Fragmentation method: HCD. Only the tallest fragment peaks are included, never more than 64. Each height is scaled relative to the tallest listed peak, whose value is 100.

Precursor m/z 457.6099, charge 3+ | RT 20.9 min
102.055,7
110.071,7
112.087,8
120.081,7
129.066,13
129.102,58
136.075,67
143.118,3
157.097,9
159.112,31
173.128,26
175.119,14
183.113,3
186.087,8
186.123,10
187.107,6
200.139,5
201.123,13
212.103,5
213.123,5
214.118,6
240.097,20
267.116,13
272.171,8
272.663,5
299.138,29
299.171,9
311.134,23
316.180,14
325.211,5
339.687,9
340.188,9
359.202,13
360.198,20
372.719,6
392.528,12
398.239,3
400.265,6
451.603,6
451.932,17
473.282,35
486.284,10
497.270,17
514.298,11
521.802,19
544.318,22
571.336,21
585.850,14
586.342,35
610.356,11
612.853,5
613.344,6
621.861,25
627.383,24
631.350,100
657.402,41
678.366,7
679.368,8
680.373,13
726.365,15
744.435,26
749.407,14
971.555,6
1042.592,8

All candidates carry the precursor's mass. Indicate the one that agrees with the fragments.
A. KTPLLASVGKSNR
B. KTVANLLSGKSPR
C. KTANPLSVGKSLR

B = KTVANLLSGKSPR.

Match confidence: 99%
What each peak is:
  631.35 y6
  744.44 y7
  621.86 y12(2+)
  627.38 b6
  544.32 y5
  571.34 y11(2+)
  521.80 y10(2+)
  497.27 b5-17
  451.93 p-17(3+)
  316.18 y6(2+)
  175.12 y1
  359.20 y3
  514.30 b5
  610.36 b6-17
  486.28 y9(2+)
  299.17 internal ANL
  112.09 imm(R-17)
  1042.59 y10
  272.17 y2
  971.56 y9
  613.34 y6-18
  451.60 p-18(3+)
  372.72 y7(2+)
  612.85 y12-18(2+)
  213.12 b2-17
  272.66 y5(2+)
  398.24 internal VANL